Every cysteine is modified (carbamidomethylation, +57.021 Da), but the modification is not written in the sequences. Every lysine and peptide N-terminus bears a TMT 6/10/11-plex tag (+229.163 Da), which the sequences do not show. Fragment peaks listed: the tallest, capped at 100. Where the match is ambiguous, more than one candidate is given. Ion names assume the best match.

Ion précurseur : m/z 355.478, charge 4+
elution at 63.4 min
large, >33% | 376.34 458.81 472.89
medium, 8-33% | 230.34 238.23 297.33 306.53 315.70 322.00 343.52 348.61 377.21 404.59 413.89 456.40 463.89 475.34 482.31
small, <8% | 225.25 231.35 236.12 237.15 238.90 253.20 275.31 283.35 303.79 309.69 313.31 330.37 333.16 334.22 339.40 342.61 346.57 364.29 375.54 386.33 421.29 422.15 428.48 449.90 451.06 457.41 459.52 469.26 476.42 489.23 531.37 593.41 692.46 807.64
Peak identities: 472.89 [b6^2]; 376.34 [y1]; 413.89 [y5^2]; 456.40 [b2]; 315.70 [b6^3]; 463.89 [b6-H2O^2]; 404.59 [b5^2]; 297.33 [b3^2]; 238.23 [y2^2]; 322.00 [y6^3]; 475.34 [y2]; 348.61 [b7^3]; 343.52 [b1]; 482.31 [y6^2]; 377.21 [y1 iso1]; 807.64 [b5]; 364.29 [y4^2]; 593.41 [b3]; 692.46 [b4]; 476.42 [y2 iso1]
Sequence: LIHVDHVK - very high
Mods: only the fixed ones; Calculated monoisotopic mass: 1417.8811 Da; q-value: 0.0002; From protein: RNA-binding motif protein (PAPYR_2334, A0ABQ8UWZ7); Protein positions: 106-113; Measured neutral mass: 1417.883 Da; Order not fixed by the main ion series: none

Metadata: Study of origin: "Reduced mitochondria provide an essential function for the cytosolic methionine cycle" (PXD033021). Species of origin: Paratrimastix pyriformis. The sample: material: cells; tmt channels: differential centrifugation subcellular fractions (LOPIT). Cleaved with trypsin. Acquisition details: instrument Orbitrap Fusion, fragmentation CID. The fragment scans are low resolution (about ±0.5 m/z).